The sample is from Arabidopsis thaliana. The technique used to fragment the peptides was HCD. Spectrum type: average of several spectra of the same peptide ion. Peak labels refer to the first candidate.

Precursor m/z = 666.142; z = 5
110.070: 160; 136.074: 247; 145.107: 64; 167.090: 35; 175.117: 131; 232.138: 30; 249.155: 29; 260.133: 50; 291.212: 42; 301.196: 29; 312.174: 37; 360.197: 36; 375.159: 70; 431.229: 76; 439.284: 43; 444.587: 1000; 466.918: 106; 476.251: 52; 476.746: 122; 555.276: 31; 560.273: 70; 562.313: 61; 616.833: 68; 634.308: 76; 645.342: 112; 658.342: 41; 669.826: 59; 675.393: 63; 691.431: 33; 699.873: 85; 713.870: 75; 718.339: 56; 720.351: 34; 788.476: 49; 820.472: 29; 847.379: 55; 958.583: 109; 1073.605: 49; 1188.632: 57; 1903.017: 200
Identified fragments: 110.070 is immonium H; 136.074 is immonium Y; 145.107 is cleaved tag; 175.117 is y1; 232.138 is b1; 360.197 is b2; 431.229 is b3; 476.251 is b11^3+; 555.276 is y7^2+; 560.273 is b4; 616.833 is b9^2+; 634.308 is y9^2+; 645.342 is b10^2+; 669.826 is y10^2+; 691.431 is y4; 713.870 is b11^2+; 718.339 is b6; 720.351 is y11^2+; 820.472 is y5; 847.379 is b7
Call: [+144.1021]-SQAETGEIK[+144.1021]GHYLNATAGTC[+57.0215]EEMIK[+144.1021]R
Confidence in the match: very strong, 99%
Modifications: an iTRAQ 4-plex tag on the N-terminus, an iTRAQ 4-plex tag on K9, carbamidomethylation on C20 and an iTRAQ 4-plex tag on K25 | Formula: C132[13C]9H232N39[15N]3O46S2 | Theoretical neutral mass: 3325.6760 Da | Matched intensity: 40% | Protein's organism: Arabidopsis thaliana | Order not shown by the fragments: T5-G6, I8-K9, Y12-A15, G18-T19, C20-E21, M23-K25